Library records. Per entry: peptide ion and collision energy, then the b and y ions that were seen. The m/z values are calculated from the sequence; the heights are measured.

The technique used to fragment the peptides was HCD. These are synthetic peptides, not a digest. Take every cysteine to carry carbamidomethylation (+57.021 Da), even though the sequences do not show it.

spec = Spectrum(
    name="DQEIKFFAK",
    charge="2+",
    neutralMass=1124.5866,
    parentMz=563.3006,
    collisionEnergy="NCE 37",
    masses=[147.113, 218.150, 244.093, 365.218, 373.135, 512.287, 640.382, 753.466],
    heights=[100, 10, 20, 5, 10, 6, 4, 3],
    ion=["y1", "y2", "b2", "y3", "b3", "y4", "y5", "y6"]
)

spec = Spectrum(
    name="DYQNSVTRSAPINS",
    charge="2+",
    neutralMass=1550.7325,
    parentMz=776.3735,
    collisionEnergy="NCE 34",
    masses=[106.050, 220.093, 279.098, 333.177, 407.156, 430.230, 482.728, 501.267, 516.278, 521.199, 526.244, 608.231, 610.289, 744.400, 845.448, 944.516, 964.448, 1031.548, 1051.480, 1122.517, 1145.591, 1273.650, 1332.654],
    heights=[6, 79, 33, 11, 21, 83, 4, 9, 2, 10, 5, 8, 4, 15, 56, 36, 19, 37, 27, 100, 51, 8, 12],
    ion=["y1", "y2", "b2", "y3", "b3", "y4", "b8(2+)", "y5", "y10(2+)", "b4", "b9(2+)", "b5", "b11(2+)", "y7", "y8", "y9", "b8", "y10", "b9", "b10", "y11", "y12", "b12"]
)

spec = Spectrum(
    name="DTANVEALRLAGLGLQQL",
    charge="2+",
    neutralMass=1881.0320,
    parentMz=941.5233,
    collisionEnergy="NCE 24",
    masses=[132.102, 217.082, 260.160, 388.219, 402.162, 501.230, 501.303, 558.325, 630.273, 662.865, 671.409, 691.375, 701.310, 728.430, 747.917, 799.467, 811.947, 814.394, 875.976, 912.551, 970.495, 1068.652, 1083.579, 1154.616, 1181.736, 1211.638, 1252.774, 1324.722, 1381.816, 1494.828],
    heights=[5, 4, 50, 37, 17, 29, 8, 50, 11, 3, 19, 11, 6, 78, 7, 26, 12, 8, 69, 14, 30, 25, 28, 100, 9, 22, 10, 74, 24, 12],
    ion=["y1", "b2", "y2", "y3", "b4", "b5", "y4", "y5", "b6", "b13(2+)", "y6", "b14(2+)", "b7", "y7", "b15(2+)", "y8", "b16(2+)", "b8", "b17(2+)", "y9", "b9", "y10", "b10", "b11", "y11", "b12", "y12", "b13", "y13", "b15"]
)

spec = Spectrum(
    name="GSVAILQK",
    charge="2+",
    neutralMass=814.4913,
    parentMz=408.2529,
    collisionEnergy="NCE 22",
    masses=[145.061, 147.113, 244.129, 251.173, 275.171, 286.692, 315.166, 336.226, 379.742, 388.255, 428.250, 501.340, 541.334, 572.377, 669.393, 671.445, 758.477],
    heights=[12, 7, 12, 1, 6, 1, 12, 31, 3, 19, 4, 36, 1, 100, 1, 29, 1],
    ion=["b2", "y1", "b3", "y4(2+)", "y2", "y5(2+)", "b4", "y6(2+)", "y7(2+)", "y3", "b5", "y4", "b6", "y5", "b7", "y6", "y7"]
)

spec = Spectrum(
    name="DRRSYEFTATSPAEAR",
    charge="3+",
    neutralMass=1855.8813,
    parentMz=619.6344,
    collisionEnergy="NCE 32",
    masses=[175.119, 214.622, 246.156, 258.138, 272.148, 315.664, 339.670, 375.199, 404.191, 428.236, 446.236, 477.725, 515.268, 528.249, 543.289, 563.767, 614.291, 630.321, 657.807, 706.334, 731.368, 741.852, 793.384, 802.405, 806.374, 807.374, 841.892, 903.453, 1050.521],
    heights=[30, 7, 100, 5, 23, 5, 4, 3, 39, 1, 7, 11, 2, 14, 48, 14, 42, 29, 25, 3, 32, 18, 8, 24, 63, 15, 6, 12, 10],
    ion=["y1", "b3(2+)", "y2", "b4(2+)", "y5(2+)", "y6(2+)", "b5(2+)", "y3", "b6(2+)", "b3", "y4", "b7(2+)", "b4", "b8(2+)", "y5", "b9(2+)", "b10(2+)", "y6", "b11(2+)", "b12(2+)", "y7", "b13(2+)", "y14(2+)", "y8", "b14(2+)", "b6", "b15(2+)", "y9", "y10"]
)

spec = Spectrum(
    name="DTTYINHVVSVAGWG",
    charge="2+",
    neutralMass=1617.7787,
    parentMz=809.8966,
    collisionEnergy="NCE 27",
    masses=[262.119, 319.140, 390.177, 565.777, 576.278, 615.312, 650.830, 772.381, 845.379, 944.447, 1043.516, 1130.548, 1229.616, 1300.653, 1301.664, 1357.675],
    heights=[52, 26, 27, 9, 11, 6, 8, 9, 18, 41, 51, 25, 26, 52, 21, 100],
    ion=["y2", "y3", "y4", "b10(2+)", "y6", "b11(2+)", "b12(2+)", "b14(2+)", "b7", "b8", "b9", "b10", "b11", "b12", "y12", "b13"]
)

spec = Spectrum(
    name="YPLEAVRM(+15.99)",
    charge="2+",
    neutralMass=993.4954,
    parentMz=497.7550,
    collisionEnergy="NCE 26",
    masses=[166.053, 261.123, 322.154, 367.697, 374.207, 415.232, 416.223, 421.223, 492.260, 503.250, 574.287, 621.302, 673.356, 734.387, 829.457, 831.439],
    heights=[4, 14, 3, 3, 5, 2, 100, 5, 16, 5, 1, 25, 1, 33, 1, 11],
    ion=["y1", "b2", "y2", "y6(2+)", "b3", "b7(2+)", "y7(2+)", "y3", "y4", "b4", "b5", "y5", "b6", "y6", "b7", "y7"]
)

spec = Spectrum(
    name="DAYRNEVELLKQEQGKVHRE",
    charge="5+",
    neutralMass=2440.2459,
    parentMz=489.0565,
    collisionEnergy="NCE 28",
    masses=[148.060, 187.071, 253.622, 270.648, 363.206, 375.164, 413.558, 427.236, 441.220, 451.253, 488.948, 491.757, 531.962, 540.289, 555.786, 564.985, 607.999, 619.834, 646.013, 676.376, 732.918, 749.321, 797.439, 848.390],
    heights=[29, 16, 3, 2, 6, 9, 10, 4, 7, 23, 86, 6, 100, 14, 14, 21, 5, 28, 5, 18, 7, 28, 5, 3],
    ion=["y1", "b2", "b4(2+)", "y4(2+)", "y6(2+)", "b6(2+)", "y10(3+)", "y7(2+)", "y3", "y11(3+)", "y12(3+)", "y8(2+)", "y13(3+)", "y4", "y9(2+)", "y14(3+)", "y15(3+)", "y10(2+)", "y16(3+)", "y11(2+)", "y12(2+)", "b6", "y13(2+)", "b7"]
)

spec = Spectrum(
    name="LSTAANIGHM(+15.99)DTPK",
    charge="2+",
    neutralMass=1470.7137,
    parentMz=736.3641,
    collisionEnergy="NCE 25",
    masses=[147.113, 201.123, 244.166, 302.171, 345.213, 373.208, 444.245, 460.240, 514.745, 550.264, 558.288, 585.782, 607.276, 636.306, 671.372, 679.822, 744.334, 801.356, 865.453, 914.440, 1028.483, 1099.520, 1127.515, 1170.557, 1228.563, 1271.605],
    heights=[4, 10, 59, 5, 32, 6, 6, 5, 8, 15, 15, 28, 13, 67, 21, 35, 21, 100, 8, 28, 59, 41, 18, 17, 31, 9],
    ion=["y1", "b2", "y2", "b3", "y3", "b4", "b5", "y4", "y9(2+)", "y10(2+)", "b6", "y11(2+)", "y5", "y12(2+)", "b7", "y13(2+)", "y6", "y7", "b9", "y8", "y9", "y10", "b11", "y11", "b12", "y12"]
)

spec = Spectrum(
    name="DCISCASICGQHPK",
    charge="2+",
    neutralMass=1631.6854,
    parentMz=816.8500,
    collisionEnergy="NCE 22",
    masses=[244.166, 276.065, 381.224, 389.149, 476.181, 566.305, 579.263, 622.779, 679.321, 695.271, 707.249, 726.335, 759.337, 794.281, 839.419, 926.451, 997.488, 1157.519, 1244.551, 1252.475, 1389.534],
    heights=[69, 64, 17, 26, 25, 28, 14, 49, 48, 13, 14, 61, 61, 16, 28, 72, 52, 38, 100, 13, 52],
    ion=["y2", "b2", "y3", "b3", "b4", "y5", "y10(2+)", "y11(2+)", "y12(2+)", "b12(2+)", "b6", "y6", "y13(2+)", "b7", "y7", "y8", "y9", "y10", "y11", "b11", "b12"]
)

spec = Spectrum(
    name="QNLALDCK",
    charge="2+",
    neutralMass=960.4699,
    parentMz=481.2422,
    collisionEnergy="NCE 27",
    masses=[147.113, 243.109, 268.131, 303.649, 307.143, 356.193, 360.191, 422.170, 427.230, 535.254, 540.314, 606.292, 719.376, 815.372, 833.419],
    heights=[9, 20, 1, 1, 92, 9, 4, 60, 5, 85, 2, 100, 47, 2, 14],
    ion=["y1", "b2", "y4(2+)", "y5(2+)", "y2", "b3", "y6(2+)", "y3", "b4", "y4", "b5", "y5", "y6", "b7", "y7"]
)

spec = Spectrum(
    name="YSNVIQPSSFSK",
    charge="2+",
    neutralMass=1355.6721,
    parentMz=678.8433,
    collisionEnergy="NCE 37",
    masses=[147.113, 234.145, 251.103, 365.146, 381.213, 464.214, 468.245, 555.277, 577.298, 597.312, 652.330, 780.389, 893.473, 992.541, 1106.584, 1193.616],
    heights=[6, 16, 12, 36, 12, 12, 16, 12, 2, 1, 100, 4, 18, 3, 2, 1],
    ion=["y1", "y2", "b2", "b3", "y3", "b4", "y4", "y5", "b5", "y11(2+)", "y6", "y7", "y8", "y9", "y10", "y11"]
)

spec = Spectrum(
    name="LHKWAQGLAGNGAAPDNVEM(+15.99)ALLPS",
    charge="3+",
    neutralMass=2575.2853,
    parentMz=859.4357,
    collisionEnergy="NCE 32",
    masses=[203.103, 251.150, 316.187, 652.847, 688.365, 764.420, 794.405, 851.426, 900.961, 934.526, 965.482, 1005.563, 1039.000, 1074.518, 1131.060, 1187.602, 1304.686, 1375.723],
    heights=[100, 6, 6, 2, 12, 2, 1, 10, 14, 2, 9, 3, 6, 12, 7, 2, 4, 7],
    ion=["y2", "b2", "y3", "b13(2+)", "b14(2+)", "b6", "b16(2+)", "b17(2+)", "b18(2+)", "b8", "b19(2+)", "b9", "b20(2+)", "b21(2+)", "b22(2+)", "b23(2+)", "b13", "b14"]
)